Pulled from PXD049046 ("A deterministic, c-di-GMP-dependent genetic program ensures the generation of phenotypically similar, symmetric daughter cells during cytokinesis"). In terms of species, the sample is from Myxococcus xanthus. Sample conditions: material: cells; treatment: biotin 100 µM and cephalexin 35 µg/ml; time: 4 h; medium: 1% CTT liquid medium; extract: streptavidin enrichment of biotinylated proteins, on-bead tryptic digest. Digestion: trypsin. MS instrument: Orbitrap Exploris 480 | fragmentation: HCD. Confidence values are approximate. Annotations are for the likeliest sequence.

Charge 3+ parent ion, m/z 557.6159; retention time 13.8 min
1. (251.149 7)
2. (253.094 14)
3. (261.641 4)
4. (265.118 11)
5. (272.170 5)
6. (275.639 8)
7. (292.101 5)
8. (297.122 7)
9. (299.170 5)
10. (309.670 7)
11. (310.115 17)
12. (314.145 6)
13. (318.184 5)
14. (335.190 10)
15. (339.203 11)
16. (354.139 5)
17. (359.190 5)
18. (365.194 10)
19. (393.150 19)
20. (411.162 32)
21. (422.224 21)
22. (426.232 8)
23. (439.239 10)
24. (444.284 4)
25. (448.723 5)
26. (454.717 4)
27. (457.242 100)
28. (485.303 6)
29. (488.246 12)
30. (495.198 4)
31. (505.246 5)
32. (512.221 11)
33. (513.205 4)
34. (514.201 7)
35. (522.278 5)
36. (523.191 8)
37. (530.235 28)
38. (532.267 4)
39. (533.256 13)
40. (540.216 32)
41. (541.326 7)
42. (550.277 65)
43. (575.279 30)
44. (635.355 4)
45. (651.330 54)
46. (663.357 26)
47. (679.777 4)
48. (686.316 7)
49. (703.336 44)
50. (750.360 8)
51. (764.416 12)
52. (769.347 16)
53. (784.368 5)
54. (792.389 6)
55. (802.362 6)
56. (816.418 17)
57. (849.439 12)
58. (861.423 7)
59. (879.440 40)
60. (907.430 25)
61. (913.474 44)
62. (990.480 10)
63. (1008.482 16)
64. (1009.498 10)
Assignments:
275.639 b5^2
299.170 GQI internal
314.145 QGQ internal
335.190 y3
365.194 b3
422.224 y4
522.278 a5
532.267 b5-H2O
533.256 b5-NH3
550.277 b5
651.330 y6
663.357 b6
764.416 y7
792.389 b7
861.423 y8-H2O
879.440 y8
907.430 b8
990.480 y9-H2O
1008.482 y9
Leading candidate: VHQGQIEDLTQSTSK - almost certain, 99%
Chemical formula: C69H115N21O27
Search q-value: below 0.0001